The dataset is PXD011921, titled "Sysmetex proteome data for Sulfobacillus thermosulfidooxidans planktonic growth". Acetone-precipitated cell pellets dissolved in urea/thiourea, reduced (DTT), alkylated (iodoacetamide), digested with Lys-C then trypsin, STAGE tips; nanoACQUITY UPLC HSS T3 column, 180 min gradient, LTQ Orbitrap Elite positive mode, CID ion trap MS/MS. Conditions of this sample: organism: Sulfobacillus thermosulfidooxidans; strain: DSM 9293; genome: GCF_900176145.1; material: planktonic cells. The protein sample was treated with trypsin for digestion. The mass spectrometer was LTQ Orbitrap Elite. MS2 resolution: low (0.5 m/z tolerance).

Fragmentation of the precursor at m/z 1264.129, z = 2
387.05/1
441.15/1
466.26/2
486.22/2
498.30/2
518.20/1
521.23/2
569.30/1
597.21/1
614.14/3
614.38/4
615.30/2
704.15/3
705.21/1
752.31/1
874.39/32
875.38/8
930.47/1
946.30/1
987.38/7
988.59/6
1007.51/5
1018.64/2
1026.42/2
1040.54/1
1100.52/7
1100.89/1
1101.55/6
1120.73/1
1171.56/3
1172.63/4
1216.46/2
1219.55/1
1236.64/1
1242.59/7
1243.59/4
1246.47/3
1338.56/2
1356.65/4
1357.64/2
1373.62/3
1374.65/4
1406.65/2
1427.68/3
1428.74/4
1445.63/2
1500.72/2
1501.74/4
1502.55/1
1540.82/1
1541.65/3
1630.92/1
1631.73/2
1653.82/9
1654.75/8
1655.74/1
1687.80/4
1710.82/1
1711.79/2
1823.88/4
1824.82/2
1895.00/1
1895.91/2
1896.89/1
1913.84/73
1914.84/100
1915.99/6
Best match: LMQAAVPEGEGAMAALIGLADEDVR (very strong, 99%)
Mods: none; Backbone bonds with an ion: 12 of 24; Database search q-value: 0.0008; Measured neutral mass: 2526.243 Da
Peak assignments:
518.20: y4+
597.21: b6-NH3+
614.38: b6+
704.15: y6+
705.21: y6+ isotope
874.39: y8+
875.38: y8+ isotope
987.38: y9+
1026.42: b10+
1100.52: y10+
1171.56: y11+
1242.59: y12+
1243.59: y12+ isotope
1338.56: b14-H2O+
1373.62: y13+
1501.74: y15+
1502.55: y15+ isotope
1653.82: b17+
1654.75: b17+ isotope
1687.80: y17+
1710.82: b18+
1823.88: b19+
1824.82: b19+ isotope
1895.91: y19-H2O+
1913.84: y19+
1914.84: y19+ isotope